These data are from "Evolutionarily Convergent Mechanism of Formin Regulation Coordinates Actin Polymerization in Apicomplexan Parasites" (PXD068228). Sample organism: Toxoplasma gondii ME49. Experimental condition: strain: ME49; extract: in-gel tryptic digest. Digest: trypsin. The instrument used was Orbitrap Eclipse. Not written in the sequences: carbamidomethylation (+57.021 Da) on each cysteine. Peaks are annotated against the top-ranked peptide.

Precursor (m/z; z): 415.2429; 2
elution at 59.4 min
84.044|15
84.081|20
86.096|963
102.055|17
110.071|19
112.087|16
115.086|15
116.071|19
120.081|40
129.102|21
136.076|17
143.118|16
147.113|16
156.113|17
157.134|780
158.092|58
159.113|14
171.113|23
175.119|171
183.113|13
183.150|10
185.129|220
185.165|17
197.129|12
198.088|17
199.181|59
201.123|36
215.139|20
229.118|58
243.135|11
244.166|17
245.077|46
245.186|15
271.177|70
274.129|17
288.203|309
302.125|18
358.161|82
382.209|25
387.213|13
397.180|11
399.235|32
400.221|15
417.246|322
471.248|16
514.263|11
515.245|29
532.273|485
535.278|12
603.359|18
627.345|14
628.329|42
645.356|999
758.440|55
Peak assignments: 175.119: y1+ | 288.203: y2+ | 417.246: y3+ | 532.273: y4+ | 645.356: y5+ | 758.440: y6+ | 185.129: b2+ | 158.092: y1-NH3+ | 271.177: y2-NH3+ | 399.235: y3-H2O+ | 400.221: y3-NH3+ | 514.263: y4-H2O+ | 515.245: y4-NH3+ | 627.345: y5-H2O+ | 628.329: y5-NH3+ | 157.134: a2+ | 201.123: internal-LD-CO | 215.139: internal-EL-CO | 229.118: internal-LD | 243.135: internal-EL | 245.077: internal-DE | 358.161: internal-LDE | 471.248: internal-LLDE | 84.044: immonium E-H2O | 86.096: immonium L/I | 102.055: immonium E | 112.087: immonium R-NH3
Ranking:
- ALLDELR (0.99)
Precursor error: +0.9 ppm | Bond coverage: 6 of 6 | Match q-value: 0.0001 | Source protein: Leucine rich repeat-containing protein (TGME49_304670, A0A125YYU3) | Residues: 113-119 | Organism: Toxoplasma gondii | Measured neutral mass: 828.471 Da | Order not fixed by the main ion series: none